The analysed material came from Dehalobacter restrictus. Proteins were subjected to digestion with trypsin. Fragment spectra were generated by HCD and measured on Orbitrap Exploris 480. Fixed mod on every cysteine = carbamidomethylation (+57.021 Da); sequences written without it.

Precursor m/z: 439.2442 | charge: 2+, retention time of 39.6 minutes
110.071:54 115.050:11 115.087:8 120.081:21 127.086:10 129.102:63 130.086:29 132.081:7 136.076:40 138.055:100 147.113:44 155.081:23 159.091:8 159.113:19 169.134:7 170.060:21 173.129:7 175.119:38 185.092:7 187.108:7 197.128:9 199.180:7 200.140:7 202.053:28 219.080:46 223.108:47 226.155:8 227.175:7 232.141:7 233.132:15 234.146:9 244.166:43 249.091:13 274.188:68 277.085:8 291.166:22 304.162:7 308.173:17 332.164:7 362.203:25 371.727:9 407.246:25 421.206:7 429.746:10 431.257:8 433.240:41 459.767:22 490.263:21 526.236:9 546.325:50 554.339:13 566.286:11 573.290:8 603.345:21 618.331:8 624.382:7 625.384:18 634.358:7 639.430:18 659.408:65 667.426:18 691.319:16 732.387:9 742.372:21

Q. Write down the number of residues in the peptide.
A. 9 residues in total.

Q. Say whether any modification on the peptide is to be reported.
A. Yes, the peptide bears oxidation on M2.

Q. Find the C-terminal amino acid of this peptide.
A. Lysine (K).

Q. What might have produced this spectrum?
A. AM[Oxidation]IIAAGSK
Reliability: 99%

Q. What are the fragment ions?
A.
* 659.408 = y7
* 129.102 = y1-H2O
* 546.325 = y6
* 219.080 = b2
* 147.113 = y1
* 433.240 = y5
* 130.086 = y1-NH3
* 362.203 = y4
* 407.246 = parent-CH4SO(2+)
* 155.081 = b2-CH4SO
* 291.166 = y3
* 234.146 = y2
* 332.164 = b3

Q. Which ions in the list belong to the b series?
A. b2 and b3.

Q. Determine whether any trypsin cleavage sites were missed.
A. There are none.

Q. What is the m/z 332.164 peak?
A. You are looking at b3 at m/z 332.164, which corresponds to the first 3 residues (AMI), charge 1+.

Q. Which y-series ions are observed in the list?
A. y1, y2, y3, y4, y5, y6 and y7.